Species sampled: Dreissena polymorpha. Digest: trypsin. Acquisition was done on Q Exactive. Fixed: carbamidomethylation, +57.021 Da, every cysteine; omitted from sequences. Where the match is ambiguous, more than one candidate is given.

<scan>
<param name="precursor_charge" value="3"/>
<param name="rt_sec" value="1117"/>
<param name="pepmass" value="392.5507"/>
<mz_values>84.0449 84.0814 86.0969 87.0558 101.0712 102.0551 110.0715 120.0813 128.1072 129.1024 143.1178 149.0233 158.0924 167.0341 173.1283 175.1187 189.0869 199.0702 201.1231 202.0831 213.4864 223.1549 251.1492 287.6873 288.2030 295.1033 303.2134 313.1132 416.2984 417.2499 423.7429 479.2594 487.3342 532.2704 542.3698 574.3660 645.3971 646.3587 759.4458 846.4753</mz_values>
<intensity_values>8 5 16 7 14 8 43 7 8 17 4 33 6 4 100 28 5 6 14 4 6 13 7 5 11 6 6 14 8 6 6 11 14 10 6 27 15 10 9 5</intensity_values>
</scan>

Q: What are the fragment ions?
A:
| m/z | ion |
|---|---|
| 173.1283 | a(2) |
| 175.1187 | y(1) |
| 574.3660 | y(5) |
| 86.0969 | imm(L/I) |
| 645.3971 | y(6) |
| 487.3342 | y(4) |
| 201.1231 | b(2) |
| 479.2594 | y(9)-H2O(2+) |
| 759.4458 | y(7) |
| 84.0449 | imm(E-H2O) |
| 416.2984 | y(3) |
| 102.0551 | imm(E) |
| 87.0558 | imm(N) |
| 303.2134 | y(2) |
| 158.0924 | y(1)-NH3 |
| 423.7429 | y(8)(2+) |
| 84.0814 | imm(K-NH3) |
| 846.4753 | y(8) |
| 287.6873 | y(5)(2+) |
| 202.0831 | internal SN |

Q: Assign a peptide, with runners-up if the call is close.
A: TVESNASALKR
Probability correct: 99%

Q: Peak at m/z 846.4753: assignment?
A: m/z 846.4753 corresponds to y(8), i.e. the last 8 residues (SNASALKR), charge 1+.

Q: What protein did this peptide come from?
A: DRBM domain-containing protein (DPMN_146025, A0A9D4J1Q6), residues 620 to 630; the same sequence is also encoded elsewhere (other genes: 2).